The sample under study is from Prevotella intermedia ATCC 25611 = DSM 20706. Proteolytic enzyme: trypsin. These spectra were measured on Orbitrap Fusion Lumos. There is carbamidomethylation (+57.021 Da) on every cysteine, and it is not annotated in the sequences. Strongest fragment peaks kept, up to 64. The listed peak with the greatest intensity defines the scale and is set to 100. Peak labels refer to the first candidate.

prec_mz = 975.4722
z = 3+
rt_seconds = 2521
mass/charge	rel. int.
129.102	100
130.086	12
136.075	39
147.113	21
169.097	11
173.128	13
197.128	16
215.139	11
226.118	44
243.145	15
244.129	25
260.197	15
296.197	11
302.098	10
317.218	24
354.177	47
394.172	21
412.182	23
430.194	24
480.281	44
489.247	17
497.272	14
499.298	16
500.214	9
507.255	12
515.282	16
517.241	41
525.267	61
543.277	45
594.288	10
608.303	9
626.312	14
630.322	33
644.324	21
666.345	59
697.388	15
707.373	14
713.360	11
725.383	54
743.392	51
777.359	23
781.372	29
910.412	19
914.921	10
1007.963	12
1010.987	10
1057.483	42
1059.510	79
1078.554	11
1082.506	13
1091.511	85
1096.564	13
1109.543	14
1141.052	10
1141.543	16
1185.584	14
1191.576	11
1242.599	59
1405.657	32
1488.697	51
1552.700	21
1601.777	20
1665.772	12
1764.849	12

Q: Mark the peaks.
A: 147.11 y1 +K | 260.20 y2 +I | 317.22 y3 +G | 480.28 y4 +Y | 666.35 y6 +GE | 781.37 y7 +D | 910.41 y8 +E | 1057.48 y9 +F | 1185.58 y10 +K | 1242.60 y11 +G | 1405.66 y12 +Y | 1552.70 y13 +M[+15.9949] | 1665.77 y14 +I | 914.92 y15(2+) +Y | 1091.51 y19(2+) | 1141.05 y20(2+) +V | 1191.58 y21(2+) +T | 302.10 b3 +EGN[+0.9840] | 430.19 b4 +K | 543.28 b5 +I | 644.32 b6 +T | 743.39 b7 +V | 1096.56 b11 | 630.32 b12(2+) +Y | 129.10 y1-H2O | 130.09 y1-NH3 | 1488.70 y13-CH4SO | 1601.78 y14-CH4SO | 1764.85 y15-CH4SO | 1059.51 y19-CH4SO(2+) | 1082.51 y19-H2O(2+) | 412.18 b4-H2O | 525.27 b5-H2O | 626.31 b6-H2O | 725.38 b7-H2O | 1078.55 b11-H2O | 515.28 a5 | 169.10 internal PA | 197.13 internal VP | 215.14 internal IT | 226.12 internal PAG | 244.13 internal N[+0.9840]K | 354.18 internal PAGQ | 517.24 internal PAGQY | 136.08 immonium Y

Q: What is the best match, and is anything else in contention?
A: EGN[+0.9840]KITVPAGQYIM[+15.9949]YGKFEDGEYGIK, fairly high

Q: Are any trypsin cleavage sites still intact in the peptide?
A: Total missed: 2 (after K4 and K17).

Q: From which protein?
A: Lipocalin-like domain-containing protein (CTI16_01315, A0AAJ3V987), residues 112 to 137 (other genes whose proteins hold it: 8).